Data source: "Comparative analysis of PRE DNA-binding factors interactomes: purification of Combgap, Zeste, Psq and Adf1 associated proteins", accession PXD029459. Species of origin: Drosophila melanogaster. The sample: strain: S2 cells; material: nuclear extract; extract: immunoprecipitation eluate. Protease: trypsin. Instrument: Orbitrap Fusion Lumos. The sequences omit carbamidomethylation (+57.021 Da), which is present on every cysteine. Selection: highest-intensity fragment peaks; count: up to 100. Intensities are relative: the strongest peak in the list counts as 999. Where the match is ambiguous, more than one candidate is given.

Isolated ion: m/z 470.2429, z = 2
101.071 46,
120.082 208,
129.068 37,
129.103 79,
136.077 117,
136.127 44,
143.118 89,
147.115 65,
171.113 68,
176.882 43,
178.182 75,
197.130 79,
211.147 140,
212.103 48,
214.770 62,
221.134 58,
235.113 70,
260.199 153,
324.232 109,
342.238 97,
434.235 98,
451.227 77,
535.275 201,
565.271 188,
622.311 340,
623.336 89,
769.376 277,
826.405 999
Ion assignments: 147.12 (y1 +K) | 434.24 (y4 +SEA) | 535.28 (y5 +T) | 622.31 (y6 +S) | 769.38 (y7 +F) | 826.41 (y8 +G) | 171.11 (b2 +LG) | 129.10 (y1-H2O) | 143.12 (a2) | 120.08 (immonium F)
Assignment: LGFSTSEAK 0.99
Calculated mass: 938.4709 Da
Matched intensity: 61%
Cleavages seen: 6 of 8
Protein match: Transcription termination factor, mitochondrial (mTTF, Q9V3F3)
Observed mass: 938.471 Da
Stretches of unproven order: S6-A8